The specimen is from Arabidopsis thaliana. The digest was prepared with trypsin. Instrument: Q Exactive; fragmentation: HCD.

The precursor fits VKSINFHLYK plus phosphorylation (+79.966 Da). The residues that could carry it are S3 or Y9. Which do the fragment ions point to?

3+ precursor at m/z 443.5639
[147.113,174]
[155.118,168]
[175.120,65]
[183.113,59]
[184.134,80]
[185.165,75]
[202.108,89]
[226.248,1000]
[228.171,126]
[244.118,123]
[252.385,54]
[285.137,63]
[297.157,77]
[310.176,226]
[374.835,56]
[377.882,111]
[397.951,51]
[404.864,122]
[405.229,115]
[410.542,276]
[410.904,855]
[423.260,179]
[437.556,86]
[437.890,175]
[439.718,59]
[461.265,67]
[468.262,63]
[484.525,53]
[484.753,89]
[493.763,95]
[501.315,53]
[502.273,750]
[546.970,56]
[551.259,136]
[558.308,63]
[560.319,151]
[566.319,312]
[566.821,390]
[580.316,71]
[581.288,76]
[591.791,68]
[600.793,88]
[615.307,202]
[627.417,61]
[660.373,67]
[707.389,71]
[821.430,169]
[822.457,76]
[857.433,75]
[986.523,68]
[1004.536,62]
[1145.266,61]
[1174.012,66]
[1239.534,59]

The site is S3, that is, VKS[Phospho]INFHLYK. Checked against y2 at 310.176, y3 at 423.260 and y6 at 821.430: S3 fits, no fit for Y9.

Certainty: 99%
Peak annotations:
mz,ion
410.904,precursor-H3PO4(3+)
502.273,y8-H3PO4(2+)
566.821,y9-H3PO4(2+) M+1
566.319,y9-H3PO4(2+)
410.542,y9(3+)
310.176,y2
615.307,y9(2+)
423.260,y3
437.890,precursor-NH3(3+)
147.113,y1
821.430,y6
560.319,y4
551.259,y8(2+)
228.171,b2
437.556,precursor-H2O(3+)
707.389,y5
591.791,b9(2+)
461.265,b8-H3PO4(2+)
285.137,internal FH